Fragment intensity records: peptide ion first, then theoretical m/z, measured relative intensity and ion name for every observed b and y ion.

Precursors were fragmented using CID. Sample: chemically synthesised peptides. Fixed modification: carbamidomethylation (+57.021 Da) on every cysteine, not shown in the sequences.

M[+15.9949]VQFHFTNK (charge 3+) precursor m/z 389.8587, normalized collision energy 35
productMz=131.081 ab=2 annotation=y2^2
productMz=147.113 ab=40 annotation=y1
productMz=181.605 ab=16 annotation=y3^2
productMz=247.111 ab=165 annotation=b2
productMz=255.140 ab=19 annotation=y4^2
productMz=261.156 ab=74 annotation=y2
productMz=323.669 ab=149 annotation=y5^2
productMz=330.152 ab=155 annotation=b5^2
productMz=362.203 ab=512 annotation=y3
productMz=375.170 ab=90 annotation=b3
productMz=397.203 ab=314 annotation=y6^2
productMz=403.686 ab=13 annotation=b6^2
productMz=454.210 ab=107 annotation=b7^2
productMz=461.233 ab=1000 annotation=y7^2
productMz=509.272 ab=245 annotation=y4
productMz=510.767 ab=314 annotation=y8^2
productMz=511.232 ab=341 annotation=b8^2
productMz=522.238 ab=18 annotation=b4
productMz=646.331 ab=25 annotation=y5
productMz=659.297 ab=18 annotation=b5
productMz=793.399 ab=15 annotation=y6
productMz=806.365 ab=2 annotation=b6
productMz=907.413 ab=6 annotation=b7

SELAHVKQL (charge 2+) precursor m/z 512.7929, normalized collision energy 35
productMz=217.082 ab=160 annotation=b2
productMz=244.166 ab=42 annotation=y4^2
productMz=260.160 ab=118 annotation=y2
productMz=312.695 ab=51 annotation=y5^2
productMz=319.169 ab=19 annotation=b6^2
productMz=330.166 ab=130 annotation=b3
productMz=348.214 ab=59 annotation=y6^2
productMz=383.216 ab=90 annotation=b7^2
productMz=388.255 ab=199 annotation=y3
productMz=401.203 ab=78 annotation=b4
productMz=404.756 ab=440 annotation=y7^2
productMz=447.246 ab=1000 annotation=b8^2
productMz=469.277 ab=195 annotation=y8^2
productMz=487.324 ab=259 annotation=y4
productMz=538.262 ab=121 annotation=b5
productMz=624.383 ab=294 annotation=y5
productMz=637.330 ab=345 annotation=b6
productMz=695.420 ab=210 annotation=y6
productMz=765.425 ab=334 annotation=b7
productMz=808.504 ab=99 annotation=y7
productMz=893.484 ab=59 annotation=b8
productMz=937.547 ab=2 annotation=y8

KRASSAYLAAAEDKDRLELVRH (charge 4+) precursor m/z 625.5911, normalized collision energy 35
productMz=201.119 ab=6 annotation=b6^3
productMz=206.127 ab=1 annotation=y3^2
productMz=218.462 ab=1 annotation=y5^3
productMz=222.140 ab=1 annotation=b4^2
productMz=256.157 ab=9 annotation=y6^3
productMz=285.203 ab=14 annotation=b2
productMz=293.168 ab=2 annotation=b8^3
productMz=301.174 ab=7 annotation=b6^2
productMz=308.191 ab=5 annotation=y7^3
productMz=312.178 ab=6 annotation=y2
productMz=316.847 ab=4 annotation=b9^3
productMz=327.190 ab=7 annotation=y5^2
productMz=346.533 ab=6 annotation=y8^3
productMz=356.240 ab=11 annotation=b3
productMz=364.205 ab=4 annotation=b11^3
productMz=382.706 ab=86 annotation=b7^2
productMz=383.732 ab=20 annotation=y6^2
productMz=389.232 ab=23 annotation=y9^3
productMz=407.219 ab=11 annotation=b12^3
productMz=411.246 ab=14 annotation=y3
productMz=427.574 ab=12 annotation=y10^3
productMz=439.248 ab=166 annotation=b8^2
productMz=443.272 ab=16 annotation=b4
productMz=445.561 ab=8 annotation=b13^3
productMz=461.783 ab=92 annotation=y7^2
productMz=470.588 ab=25 annotation=y11^3
productMz=474.767 ab=190 annotation=b9^2
productMz=488.260 ab=29 annotation=b14^3
productMz=494.267 ab=87 annotation=y12^3
productMz=510.285 ab=111 annotation=b10^2
productMz=517.946 ab=159 annotation=y13^3
productMz=519.296 ab=62 annotation=y8^2
productMz=524.330 ab=51 annotation=y4
productMz=526.602 ab=12 annotation=b15^3
productMz=530.305 ab=15 annotation=b5
productMz=541.625 ab=232 annotation=y14^3
productMz=545.804 ab=66 annotation=b11^2
productMz=578.636 ab=34 annotation=b16^3
productMz=579.320 ab=195 annotation=y15^3
productMz=583.344 ab=164 annotation=y9^2
productMz=601.342 ab=77 annotation=b6
productMz=610.325 ab=62 annotation=b12^2
productMz=616.331 ab=99 annotation=b17^3
productMz=633.674 ab=11 annotation=y16^3
productMz=653.373 ab=27 annotation=y5
productMz=657.353 ab=9 annotation=y17^3
productMz=667.839 ab=91 annotation=b13^2
productMz=686.364 ab=10 annotation=y18^3
productMz=697.039 ab=48 annotation=b19^3
productMz=705.378 ab=315 annotation=y11^2
productMz=715.375 ab=42 annotation=y19^3
productMz=731.886 ab=42 annotation=b14^2
productMz=739.054 ab=43 annotation=y20^3
productMz=740.897 ab=657 annotation=y12^2
productMz=764.405 ab=163 annotation=b7
productMz=766.457 ab=47 annotation=y6
productMz=776.416 ab=859 annotation=y13^2
productMz=782.096 ab=200 annotation=b21^3
productMz=789.400 ab=69 annotation=b15^2
productMz=791.087 ab=56 annotation=y21^3
productMz=811.934 ab=1000 annotation=y14^2
productMz=867.450 ab=7 annotation=b16^2
productMz=868.476 ab=160 annotation=y15^2
productMz=877.489 ab=99 annotation=b8
productMz=922.558 ab=25 annotation=y7
productMz=948.526 ab=56 annotation=b9
productMz=950.008 ab=32 annotation=y16^2
productMz=985.526 ab=3 annotation=y17^2
productMz=988.513 ab=9 annotation=b18^2
productMz=1019.563 ab=24 annotation=b10
productMz=1029.042 ab=7 annotation=y18^2
productMz=1037.585 ab=2 annotation=y8
productMz=1045.055 ab=4 annotation=b19^2
productMz=1072.558 ab=2 annotation=y19^2
productMz=1090.600 ab=5 annotation=b11
productMz=1094.590 ab=10 annotation=b20^2
productMz=1165.680 ab=1 annotation=y9
productMz=1172.640 ab=1 annotation=b21^2
productMz=1186.127 ab=1 annotation=y21^2
productMz=1219.643 ab=3 annotation=b12
productMz=1334.670 ab=6 annotation=b13
productMz=1551.824 ab=1 annotation=y13
productMz=1577.792 ab=1 annotation=b15

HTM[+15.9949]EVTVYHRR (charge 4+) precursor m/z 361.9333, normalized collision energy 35
productMz=111.078 ab=1 annotation=y2^3
productMz=120.061 ab=2 annotation=b2^2
productMz=166.114 ab=1 annotation=y2^2
productMz=175.119 ab=13 annotation=y1
productMz=193.578 ab=10 annotation=b3^2
productMz=211.119 ab=1 annotation=y4^3
productMz=234.643 ab=3 annotation=y3^2
productMz=239.114 ab=5 annotation=b2
productMz=244.142 ab=5 annotation=y5^3
productMz=258.100 ab=37 annotation=b4^2
productMz=277.824 ab=37 annotation=y6^3
productMz=307.634 ab=155 annotation=b5^2
productMz=310.847 ab=14 annotation=y7^3
productMz=316.175 ab=19 annotation=y4^2
productMz=331.220 ab=3 annotation=y2
productMz=365.709 ab=6 annotation=y5^2
productMz=372.171 ab=2 annotation=b9^3
productMz=386.149 ab=15 annotation=b3
productMz=407.692 ab=10 annotation=b7^2
productMz=416.233 ab=1000 annotation=y6^2
productMz=424.205 ab=5 annotation=b10^3
productMz=436.556 ab=2 annotation=y10^3
productMz=465.767 ab=51 annotation=y7^2
productMz=468.279 ab=3 annotation=y3
productMz=515.192 ab=144 annotation=b4
productMz=530.288 ab=24 annotation=y8^2
productMz=614.260 ab=12 annotation=b5
productMz=654.330 ab=1 annotation=y10^2
productMz=715.308 ab=2 annotation=b6
productMz=814.376 ab=1 annotation=b7

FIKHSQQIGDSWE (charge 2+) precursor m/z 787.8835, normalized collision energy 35
productMz=261.160 ab=56 annotation=b2
productMz=334.140 ab=157 annotation=y2
productMz=371.206 ab=88 annotation=b6^2
productMz=389.255 ab=44 annotation=b3
productMz=421.172 ab=175 annotation=y3
productMz=435.235 ab=30 annotation=b7^2
productMz=491.777 ab=58 annotation=b8^2
productMz=520.288 ab=44 annotation=b9^2
productMz=526.314 ab=77 annotation=b4
productMz=536.199 ab=24 annotation=y4
productMz=577.801 ab=308 annotation=b10^2
productMz=593.220 ab=190 annotation=y5
productMz=613.346 ab=177 annotation=b5
productMz=621.317 ab=208 annotation=b11^2
productMz=657.807 ab=291 annotation=y11^2
productMz=706.304 ab=660 annotation=y6
productMz=714.349 ab=826 annotation=y12^2
productMz=714.357 ab=826 annotation=b12^2
productMz=741.404 ab=293 annotation=b6
productMz=834.363 ab=144 annotation=y7
productMz=869.463 ab=412 annotation=b7
productMz=962.421 ab=100 annotation=y8
productMz=982.547 ab=1000 annotation=b8
productMz=1039.568 ab=237 annotation=b9
productMz=1049.453 ab=100 annotation=y9
productMz=1154.595 ab=755 annotation=b10
productMz=1186.512 ab=282 annotation=y10
productMz=1241.627 ab=235 annotation=b11
productMz=1314.607 ab=102 annotation=y11
productMz=1427.691 ab=10 annotation=y12
productMz=1427.707 ab=10 annotation=b12

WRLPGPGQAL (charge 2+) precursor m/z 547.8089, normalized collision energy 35
productMz=203.139 ab=56 annotation=y2
productMz=331.198 ab=10 annotation=y3
productMz=343.188 ab=165 annotation=b2
productMz=354.203 ab=15 annotation=b6^2
productMz=382.714 ab=10 annotation=b7^2
productMz=388.219 ab=7 annotation=y4
productMz=446.743 ab=285 annotation=b8^2
productMz=454.769 ab=30 annotation=y9^2
productMz=456.272 ab=416 annotation=b3
productMz=482.262 ab=1000 annotation=b9^2
productMz=485.272 ab=107 annotation=y5
productMz=542.293 ab=4 annotation=y6
productMz=553.325 ab=17 annotation=b4
productMz=610.346 ab=117 annotation=b5
productMz=639.346 ab=442 annotation=y7
productMz=707.399 ab=17 annotation=b6
productMz=752.430 ab=195 annotation=y8
productMz=764.420 ab=40 annotation=b7
productMz=892.479 ab=160 annotation=b8
productMz=908.531 ab=15 annotation=y9
productMz=963.516 ab=50 annotation=b9

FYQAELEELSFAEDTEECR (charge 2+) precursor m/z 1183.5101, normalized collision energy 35
productMz=335.150 ab=11 annotation=y2
productMz=439.198 ab=22 annotation=b3
productMz=464.192 ab=48 annotation=y3
productMz=510.235 ab=25 annotation=b4
productMz=593.235 ab=62 annotation=y4
productMz=622.248 ab=5 annotation=y10^2
productMz=639.277 ab=43 annotation=b5
productMz=678.790 ab=6 annotation=y11^2
productMz=694.282 ab=108 annotation=y5
productMz=743.312 ab=12 annotation=y12^2
productMz=752.361 ab=75 annotation=b6
productMz=809.309 ab=252 annotation=y6
productMz=864.375 ab=23 annotation=y14^2
productMz=881.404 ab=85 annotation=b7
productMz=928.896 ab=7 annotation=y15^2
productMz=938.352 ab=407 annotation=y7
productMz=964.415 ab=7 annotation=y16^2
productMz=1009.389 ab=718 annotation=y8
productMz=1010.447 ab=316 annotation=b8
productMz=1028.444 ab=40 annotation=y17^2
productMz=1109.976 ab=8 annotation=y18^2
productMz=1123.531 ab=416 annotation=b9
productMz=1156.458 ab=550 annotation=y9
productMz=1210.563 ab=101 annotation=b10
productMz=1243.490 ab=1000 annotation=y10
productMz=1356.574 ab=280 annotation=y11
productMz=1357.631 ab=135 annotation=b11
productMz=1428.668 ab=185 annotation=b12
productMz=1485.616 ab=235 annotation=y12
productMz=1557.711 ab=80 annotation=b13
productMz=1614.659 ab=199 annotation=y13
productMz=1672.738 ab=33 annotation=b14
productMz=1727.743 ab=97 annotation=y14
productMz=1773.785 ab=33 annotation=b15
productMz=1856.786 ab=34 annotation=y15
productMz=1902.828 ab=27 annotation=b16
productMz=1927.823 ab=50 annotation=y16

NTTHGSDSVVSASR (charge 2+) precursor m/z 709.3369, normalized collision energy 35
productMz=216.098 ab=20 annotation=b2
productMz=262.151 ab=21 annotation=y2
productMz=317.146 ab=6 annotation=b3
productMz=333.188 ab=30 annotation=y3
productMz=353.198 ab=1 annotation=y7^2
productMz=357.146 ab=3 annotation=b7^2
productMz=420.220 ab=167 annotation=y4
productMz=450.196 ab=4 annotation=b9^2
productMz=454.204 ab=97 annotation=b4
productMz=454.228 ab=97 annotation=y9^2
productMz=482.738 ab=2 annotation=y10^2
productMz=499.731 ab=5 annotation=b10^2
productMz=511.226 ab=48 annotation=b5
productMz=519.289 ab=133 annotation=y5
productMz=551.268 ab=819 annotation=y11^2
productMz=578.765 ab=1 annotation=b12^2
productMz=598.258 ab=39 annotation=b6
productMz=601.792 ab=442 annotation=y12^2
productMz=618.357 ab=52 annotation=y6
productMz=622.281 ab=2 annotation=b13^2
productMz=652.315 ab=133 annotation=y13^2
productMz=705.389 ab=35 annotation=y7
productMz=713.285 ab=15 annotation=b7
productMz=800.317 ab=17 annotation=b8
productMz=820.416 ab=127 annotation=y8
productMz=899.385 ab=37 annotation=b9
productMz=907.448 ab=256 annotation=y9
productMz=964.469 ab=1000 annotation=y10
productMz=998.454 ab=96 annotation=b10
productMz=1085.486 ab=15 annotation=b11
productMz=1101.528 ab=295 annotation=y11
productMz=1156.523 ab=15 annotation=b12
productMz=1202.576 ab=65 annotation=y12
productMz=1243.555 ab=11 annotation=b13
productMz=1303.624 ab=1 annotation=y13

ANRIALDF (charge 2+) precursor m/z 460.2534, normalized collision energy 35
productMz=166.086 ab=615 annotation=y1
productMz=186.087 ab=16 annotation=b2
productMz=228.140 ab=9 annotation=b4^2
productMz=281.113 ab=797 annotation=y2
productMz=320.200 ab=48 annotation=b6^2
productMz=342.188 ab=162 annotation=b3
productMz=367.713 ab=2 annotation=y6^2
productMz=377.714 ab=847 annotation=b7^2
productMz=394.197 ab=286 annotation=y3
productMz=455.272 ab=61 annotation=b4
productMz=465.234 ab=3 annotation=y4
productMz=526.310 ab=463 annotation=b5
productMz=578.318 ab=85 annotation=y5
productMz=639.394 ab=1000 annotation=b6
productMz=734.420 ab=37 annotation=y6
productMz=754.421 ab=948 annotation=b7
productMz=848.462 ab=3 annotation=y7

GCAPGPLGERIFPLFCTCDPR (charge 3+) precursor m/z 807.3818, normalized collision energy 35
productMz=272.172 ab=255 annotation=y2
productMz=274.118 ab=4 annotation=y4^2
productMz=289.096 ab=43 annotation=b3
productMz=386.149 ab=3 annotation=b4
productMz=387.199 ab=8 annotation=y3
productMz=404.657 ab=1 annotation=y6^2
productMz=443.171 ab=11 annotation=b5
productMz=478.192 ab=8 annotation=y7^2
productMz=498.240 ab=11 annotation=b10^2
productMz=534.734 ab=2 annotation=y8^2
productMz=540.224 ab=6 annotation=b6
productMz=547.229 ab=14 annotation=y4
productMz=554.782 ab=26 annotation=b11^2
productMz=583.260 ab=70 annotation=y9^2
productMz=628.316 ab=199 annotation=b12^2
productMz=648.277 ab=32 annotation=y5
productMz=653.308 ab=26 annotation=b7
productMz=656.794 ab=34 annotation=y10^2
productMz=676.843 ab=25 annotation=b13^2
productMz=710.329 ab=13 annotation=b8
productMz=713.336 ab=20 annotation=y11^2
productMz=733.385 ab=60 annotation=b14^2
productMz=791.387 ab=32 annotation=y12^2
productMz=839.372 ab=19 annotation=b9
productMz=855.908 ab=10 annotation=y13^2
productMz=884.419 ab=59 annotation=y14^2
productMz=886.934 ab=47 annotation=b16^2
productMz=937.458 ab=31 annotation=b17^2
productMz=955.376 ab=37 annotation=y7
productMz=989.487 ab=78 annotation=y16^2
productMz=995.473 ab=7 annotation=b10
productMz=1017.473 ab=12 annotation=b18^2
productMz=1017.998 ab=64 annotation=y17^2
productMz=1066.524 ab=1000 annotation=y18^2
productMz=1102.043 ab=91 annotation=y19^2
productMz=1108.557 ab=33 annotation=b11
productMz=1165.513 ab=109 annotation=y9
productMz=1182.058 ab=4 annotation=y20^2
productMz=1255.625 ab=74 annotation=b12
productMz=1312.581 ab=19 annotation=y10
productMz=1352.678 ab=1 annotation=b13
productMz=1425.665 ab=3 annotation=y11
productMz=1465.762 ab=5 annotation=b14
productMz=1581.766 ab=1 annotation=y12
productMz=1612.830 ab=8 annotation=b15

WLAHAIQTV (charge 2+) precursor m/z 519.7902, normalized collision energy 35
productMz=219.134 ab=479 annotation=y2
productMz=290.156 ab=1 annotation=b5^2
productMz=300.171 ab=130 annotation=b2
productMz=347.193 ab=212 annotation=y3
productMz=370.208 ab=4 annotation=y7^2
productMz=371.208 ab=41 annotation=b3
productMz=410.727 ab=109 annotation=b7^2
productMz=460.277 ab=20 annotation=y4
productMz=461.251 ab=860 annotation=b8^2
productMz=508.267 ab=49 annotation=b4
productMz=531.314 ab=15 annotation=y5
productMz=579.304 ab=72 annotation=b5
productMz=668.373 ab=38 annotation=y6
productMz=692.388 ab=601 annotation=b6
productMz=739.410 ab=223 annotation=y7
productMz=820.446 ab=1000 annotation=b7
productMz=852.494 ab=21 annotation=y8
productMz=921.494 ab=151 annotation=b8

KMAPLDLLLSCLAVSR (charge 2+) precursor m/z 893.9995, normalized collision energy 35
productMz=260.143 ab=13 annotation=b2
productMz=262.151 ab=33 annotation=y2
productMz=331.180 ab=83 annotation=b3
productMz=361.219 ab=96 annotation=y3
productMz=428.233 ab=14 annotation=b4
productMz=432.257 ab=99 annotation=y4
productMz=453.247 ab=17 annotation=y8^2
productMz=498.302 ab=15 annotation=b9^2
productMz=509.789 ab=18 annotation=y9^2
productMz=541.317 ab=53 annotation=b5
productMz=545.341 ab=152 annotation=y5
productMz=566.331 ab=26 annotation=y10^2
productMz=656.344 ab=457 annotation=b6
productMz=678.375 ab=24 annotation=b12^2
productMz=680.387 ab=42 annotation=y12^2
productMz=705.371 ab=303 annotation=y6
productMz=713.893 ab=29 annotation=b13^2
productMz=728.913 ab=158 annotation=y13^2
productMz=763.428 ab=98 annotation=b14^2
productMz=764.432 ab=229 annotation=y14^2
productMz=769.428 ab=182 annotation=b7
productMz=792.403 ab=831 annotation=y7
productMz=829.952 ab=188 annotation=y15^2
productMz=882.512 ab=326 annotation=b8
productMz=905.487 ab=695 annotation=y8
productMz=995.596 ab=277 annotation=b9
productMz=1018.571 ab=569 annotation=y9
productMz=1082.628 ab=151 annotation=b10
productMz=1131.655 ab=988 annotation=y10
productMz=1242.658 ab=49 annotation=b11
productMz=1246.682 ab=346 annotation=y11
productMz=1355.743 ab=83 annotation=b12
productMz=1359.766 ab=125 annotation=y12
productMz=1426.780 ab=77 annotation=b13
productMz=1456.819 ab=1000 annotation=y13
productMz=1525.848 ab=157 annotation=b14
productMz=1527.856 ab=366 annotation=y14
productMz=1612.880 ab=61 annotation=b15
productMz=1658.897 ab=168 annotation=y15